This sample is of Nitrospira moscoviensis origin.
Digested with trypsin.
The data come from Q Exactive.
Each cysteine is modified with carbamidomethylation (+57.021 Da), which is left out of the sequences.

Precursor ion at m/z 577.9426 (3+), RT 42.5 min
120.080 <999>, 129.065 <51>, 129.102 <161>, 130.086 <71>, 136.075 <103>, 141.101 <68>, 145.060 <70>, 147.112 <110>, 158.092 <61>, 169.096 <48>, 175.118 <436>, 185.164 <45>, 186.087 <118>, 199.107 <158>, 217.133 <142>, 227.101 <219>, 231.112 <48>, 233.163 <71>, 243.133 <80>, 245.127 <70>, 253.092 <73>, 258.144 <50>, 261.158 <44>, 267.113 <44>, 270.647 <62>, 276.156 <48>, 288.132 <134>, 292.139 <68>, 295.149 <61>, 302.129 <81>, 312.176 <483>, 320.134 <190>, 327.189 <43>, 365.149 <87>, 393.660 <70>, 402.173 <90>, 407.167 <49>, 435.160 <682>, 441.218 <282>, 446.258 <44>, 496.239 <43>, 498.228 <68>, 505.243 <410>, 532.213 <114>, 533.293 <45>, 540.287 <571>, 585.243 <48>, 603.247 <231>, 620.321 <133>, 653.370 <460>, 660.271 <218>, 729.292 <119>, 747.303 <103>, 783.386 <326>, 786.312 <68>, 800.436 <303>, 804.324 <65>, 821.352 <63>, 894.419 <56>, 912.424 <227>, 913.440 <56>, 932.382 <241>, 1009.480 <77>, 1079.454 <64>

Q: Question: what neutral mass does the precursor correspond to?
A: Take the m/z, subtract 1.00728, multiply what remains by 3, and you get 1730.806 Da.

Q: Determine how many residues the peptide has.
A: 16 residues.

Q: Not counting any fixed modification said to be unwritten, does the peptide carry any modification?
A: Yes, the peptide bears cyclisation to pyroglutamate on the N-terminus.

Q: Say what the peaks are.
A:
| m/z | ion |
|---|---|
| 175.118 | y1 |
| 312.176 | y2 |
| 441.218 | y3 |
| 540.287 | y4 |
| 270.647 | y4++ |
| 653.370 | y5 |
| 327.189 | y5++ |
| 800.436 | y6 |
| 320.134 | b3 |
| 435.160 | b4 |
| 532.213 | b5 |
| 603.247 | b6 |
| 302.129 | b6++ |
| 660.271 | b7 |
| 747.303 | b8 |
| 804.324 | b9 |
| 932.382 | b10 |
| 1079.454 | b11 |
| 158.092 | y1-NH3 |
| 295.149 | y2-NH3 |
| 585.243 | b6-H2O |
| 729.292 | b8-H2O |
| 365.149 | b8-H2O++ |
| 786.312 | b9-H2O |
| 393.660 | b9-H2O++ |
| 292.139 | a3 |
| 407.167 | a4 |
| 129.065 | int. AG |
| 141.101 | int. PA-CO |
| 145.060 | int. GS |
| 169.096 | int. PA |
| 186.087 | int. GQ |
| 233.163 | int. FL-CO |
| 253.092 | int. HD |
| 261.158 | int. FL |
| 498.228 | int. PAGSGQ |
| 120.080 | Imm-F |

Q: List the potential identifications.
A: [-17.0265]-QAHDPAGSGQFLVEHR (secure, 99%)